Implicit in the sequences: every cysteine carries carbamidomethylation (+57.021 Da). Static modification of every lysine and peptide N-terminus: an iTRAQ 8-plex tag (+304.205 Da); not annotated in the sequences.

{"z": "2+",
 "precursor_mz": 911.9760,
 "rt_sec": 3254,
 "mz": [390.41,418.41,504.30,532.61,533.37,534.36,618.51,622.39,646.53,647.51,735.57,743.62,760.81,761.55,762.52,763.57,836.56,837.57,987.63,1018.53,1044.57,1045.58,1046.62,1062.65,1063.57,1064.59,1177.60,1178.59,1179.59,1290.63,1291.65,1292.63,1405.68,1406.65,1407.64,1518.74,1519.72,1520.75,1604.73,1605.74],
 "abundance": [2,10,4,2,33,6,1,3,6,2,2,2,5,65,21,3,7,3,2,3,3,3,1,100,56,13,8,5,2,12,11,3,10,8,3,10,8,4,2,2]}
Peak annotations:
a1: 390.41
b1: 418.41
y3-NH3: 504.30
b2: 533.37
b2 isotope: 534.36
a3: 618.51
y4: 622.39
b3: 646.53
b3 isotope: 647.51
y5: 735.57
b4: 761.55
b4 isotope: 762.52
y6: 836.56
y6 isotope: 837.57
b6: 987.63
y8-H2O: 1044.57
y8: 1062.65
y8 isotope: 1063.57
y9: 1177.60
y9 isotope: 1178.59
y10: 1290.63
y10 isotope: 1291.65
y11: 1405.68
y11 isotope: 1406.65
Candidates, best first:
#1 LDIDPETITW(+31.99)QR (highly likely, 90%)
PTMs: dioxidation on W10
Molecular formula: C73[13C]7H127N20[15N]O27
Calculated monoisotopic mass: 1821.9415 Da
Matched intensity: 85%

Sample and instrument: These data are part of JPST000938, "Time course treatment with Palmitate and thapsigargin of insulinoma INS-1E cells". Organism(s): Rattus rattus. Experimental condition: material: INS-1E insulinoma cells; strain: INS-1E. Cleaved with trypsin. The mass spectrometer used was LTQ Orbitrap Velos, with CID as the fragmentation method. Fragment m/z values are accurate only to about 0.5.